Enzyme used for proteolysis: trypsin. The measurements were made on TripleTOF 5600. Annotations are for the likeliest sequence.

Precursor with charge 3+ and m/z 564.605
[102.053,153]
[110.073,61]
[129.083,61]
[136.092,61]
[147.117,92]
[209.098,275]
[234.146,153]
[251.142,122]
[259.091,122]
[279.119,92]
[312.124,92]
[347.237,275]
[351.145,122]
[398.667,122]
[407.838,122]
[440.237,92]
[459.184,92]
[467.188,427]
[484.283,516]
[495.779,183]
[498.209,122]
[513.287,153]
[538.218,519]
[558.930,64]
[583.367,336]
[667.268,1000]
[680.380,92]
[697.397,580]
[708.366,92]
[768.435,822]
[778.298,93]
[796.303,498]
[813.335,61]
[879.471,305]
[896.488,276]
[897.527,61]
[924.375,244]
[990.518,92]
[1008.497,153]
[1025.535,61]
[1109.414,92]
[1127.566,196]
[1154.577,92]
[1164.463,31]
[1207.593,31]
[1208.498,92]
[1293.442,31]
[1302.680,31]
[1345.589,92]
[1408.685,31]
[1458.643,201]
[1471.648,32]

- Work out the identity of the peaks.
    102.053 immonium E
  110.073 immonium H
  234.146 y2
  259.091 internal-EE
  398.667 b7++
  440.237 y8-NH3++
  467.188 b4
  484.283 y4
  498.209 b9++
  538.218 b5
  558.930 precursor-NH3+++
  583.367 y5
  667.268 b6
  680.380 y6-NH3
  697.397 y6
  768.435 y7
  778.298 b7-H2O
  796.303 b7
  879.471 y8-NH3
  896.488 y8
  924.375 b8
  1008.497 y9-NH3
  1025.535 y9
  1154.577 y10
  1207.593 y11-H2O
  1208.498 b11
  1345.589 b12
  1458.643 b13

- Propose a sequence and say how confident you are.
  HAEEAEEQANVHLSK - secure

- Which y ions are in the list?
  y2, y4, y5, y6, y7, y8, y9 and y10.